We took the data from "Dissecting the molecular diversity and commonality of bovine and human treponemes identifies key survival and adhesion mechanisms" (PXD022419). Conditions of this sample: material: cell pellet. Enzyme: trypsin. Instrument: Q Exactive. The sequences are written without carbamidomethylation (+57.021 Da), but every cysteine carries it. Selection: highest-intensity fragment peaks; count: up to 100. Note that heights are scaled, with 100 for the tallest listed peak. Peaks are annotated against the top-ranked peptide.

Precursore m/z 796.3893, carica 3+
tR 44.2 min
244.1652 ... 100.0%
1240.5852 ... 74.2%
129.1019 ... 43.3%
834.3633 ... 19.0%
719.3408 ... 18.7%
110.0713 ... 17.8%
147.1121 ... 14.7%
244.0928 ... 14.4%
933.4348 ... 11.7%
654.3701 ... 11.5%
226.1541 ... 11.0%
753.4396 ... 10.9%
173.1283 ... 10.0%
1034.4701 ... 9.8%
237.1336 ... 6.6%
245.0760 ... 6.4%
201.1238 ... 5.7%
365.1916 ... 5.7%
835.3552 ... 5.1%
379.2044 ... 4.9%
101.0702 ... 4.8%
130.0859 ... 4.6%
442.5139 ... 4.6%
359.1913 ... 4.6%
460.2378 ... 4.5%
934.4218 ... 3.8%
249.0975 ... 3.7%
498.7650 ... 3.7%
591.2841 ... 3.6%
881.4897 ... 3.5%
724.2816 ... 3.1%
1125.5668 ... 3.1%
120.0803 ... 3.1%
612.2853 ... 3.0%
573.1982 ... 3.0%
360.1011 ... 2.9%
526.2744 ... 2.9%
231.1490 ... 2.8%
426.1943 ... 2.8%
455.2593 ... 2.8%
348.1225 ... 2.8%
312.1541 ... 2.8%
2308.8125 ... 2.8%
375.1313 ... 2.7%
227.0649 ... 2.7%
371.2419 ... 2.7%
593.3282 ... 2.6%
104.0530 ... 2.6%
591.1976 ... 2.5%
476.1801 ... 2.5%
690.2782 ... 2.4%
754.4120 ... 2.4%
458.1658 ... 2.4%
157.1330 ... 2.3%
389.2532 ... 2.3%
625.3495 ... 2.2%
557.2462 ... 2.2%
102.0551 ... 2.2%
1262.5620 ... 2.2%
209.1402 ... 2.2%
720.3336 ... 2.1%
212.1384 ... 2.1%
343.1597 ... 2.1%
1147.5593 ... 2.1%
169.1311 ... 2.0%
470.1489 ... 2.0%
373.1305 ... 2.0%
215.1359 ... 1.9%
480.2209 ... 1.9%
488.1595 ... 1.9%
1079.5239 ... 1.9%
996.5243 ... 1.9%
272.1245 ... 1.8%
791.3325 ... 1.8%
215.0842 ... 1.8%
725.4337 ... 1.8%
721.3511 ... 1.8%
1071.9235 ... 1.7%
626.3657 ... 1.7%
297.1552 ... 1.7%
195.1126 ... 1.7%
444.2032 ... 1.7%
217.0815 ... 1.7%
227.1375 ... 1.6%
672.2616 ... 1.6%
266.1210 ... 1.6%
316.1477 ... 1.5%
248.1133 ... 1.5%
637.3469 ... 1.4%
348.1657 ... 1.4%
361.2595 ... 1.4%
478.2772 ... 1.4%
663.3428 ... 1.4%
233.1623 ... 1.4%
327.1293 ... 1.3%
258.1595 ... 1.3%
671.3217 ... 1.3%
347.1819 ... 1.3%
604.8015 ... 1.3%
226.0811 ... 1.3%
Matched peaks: 147.1121 -> y1 +K, 244.1652 -> y2 +P, 359.1913 -> y3 +D, 460.2378 -> y4 +T, 591.2841 -> y5 +M, 719.3408 -> y7 +GA, 834.3633 -> y8 +D, 933.4348 -> y9 +V, 1034.4701 -> y10 +T, 1147.5593 -> y11 +L, 389.2532 -> b3 +KFI, 654.3701 -> b5 +QH, 753.4396 -> b6 +V, 881.4897 -> b7 +Q, 996.5243 -> b8 +D, 498.7650 -> b8++, 1125.5668 -> b9 +E, 1240.5852 -> b10 +D, 129.1019 -> y1-H2O, 130.0859 -> y1-NH3, 226.1541 -> y2-H2O, 227.1375 -> y2-NH3, 258.1595 -> b2-H2O, 371.2419 -> b3-H2O, 637.3469 -> b5-NH3, 612.2853 -> b10-NH3++, 361.2595 -> a3, 173.1283 -> TV-CO internal, 201.1238 -> TV internal, 209.1402 -> HV-CO internal, 217.0815 -> TD internal, 227.0649 -> DE-H2O internal, 237.1336 -> HV internal, 244.0928 -> QD internal, 245.0760 -> DE internal, 272.1245 -> VDG internal, 316.1477 -> TVD internal, 343.1597 -> VQD internal, 348.1225 -> MTD internal, 360.1011 -> DED internal, 365.1916 -> QHV internal, 375.1313 -> DGAM internal, 379.2044 -> IQH internal, 478.2772 -> IQHV internal, 480.2209 -> HVQD internal, 488.1595 -> QDED internal, 526.2744 -> FIQH internal, 101.0702 -> imm(Q), 102.0551 -> imm(E), 104.0530 -> imm(M), 110.0713 -> imm(H), 120.0803 -> imm(F)
Potential peptides:
#1 KFIQHVQDEDLTVDGAMTDPK (99%)
Elemental formula: C103H163N27O36S | Calculated monoisotopic mass: 2386.1475 Da | Explained intensity: 82% | Backbone bonds with an ion: 16 of 20